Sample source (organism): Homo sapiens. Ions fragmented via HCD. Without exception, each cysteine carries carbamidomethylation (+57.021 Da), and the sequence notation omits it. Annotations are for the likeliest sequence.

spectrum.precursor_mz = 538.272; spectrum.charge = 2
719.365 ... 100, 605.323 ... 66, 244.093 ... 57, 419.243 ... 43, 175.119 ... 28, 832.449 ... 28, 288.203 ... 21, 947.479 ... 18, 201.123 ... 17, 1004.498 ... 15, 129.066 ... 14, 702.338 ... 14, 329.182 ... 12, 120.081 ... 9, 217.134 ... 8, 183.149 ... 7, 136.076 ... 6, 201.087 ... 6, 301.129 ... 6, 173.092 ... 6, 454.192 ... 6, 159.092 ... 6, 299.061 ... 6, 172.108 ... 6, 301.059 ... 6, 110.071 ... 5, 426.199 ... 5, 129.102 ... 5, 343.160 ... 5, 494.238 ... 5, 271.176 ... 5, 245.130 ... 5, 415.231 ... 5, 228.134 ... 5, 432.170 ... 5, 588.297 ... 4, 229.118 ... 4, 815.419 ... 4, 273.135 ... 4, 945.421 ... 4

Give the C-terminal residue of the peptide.
Arginine, written R.

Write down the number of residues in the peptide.
Residue count: 9.

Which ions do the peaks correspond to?
175.119 is y(1) | 288.203 is y(2) | 419.243 is y(3) | 605.323 is y(4) | 719.365 is y(5) | 832.449 is y(6) | 947.479 is y(7) | 1004.498 is y(8) | 129.066 is b(2) | 244.093 is b(3) | 271.176 is y(2)-NH3 | 588.297 is y(4)-NH3 | 702.338 is y(5)-NH3 | 815.419 is y(6)-NH3 | 494.238 is y(8)-NH3^2 | 454.192 is b(5)-NH3 | 201.123 is int. DL-CO | 228.134 is int. LN | 229.118 is int. DL | 245.130 is int. ML | 273.135 is int. NW-CO | 301.129 is int. NW | 343.160 is int. DLN | 432.170 is int. NWM | 159.092 is Imm-W

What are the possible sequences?
AGDLNWMLR
Probability correct: 0.99

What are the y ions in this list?
y1, y2, y3, y4, y5, y6, y7 and y8.

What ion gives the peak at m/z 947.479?
That's y(7) at m/z 947.479, in other words the last 7 residues (DLNWMLR), charge 1+.

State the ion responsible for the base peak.
The peak at m/z 719.365 belongs to y(5), i.e. the last 5 residues (NWMLR), charge 1+.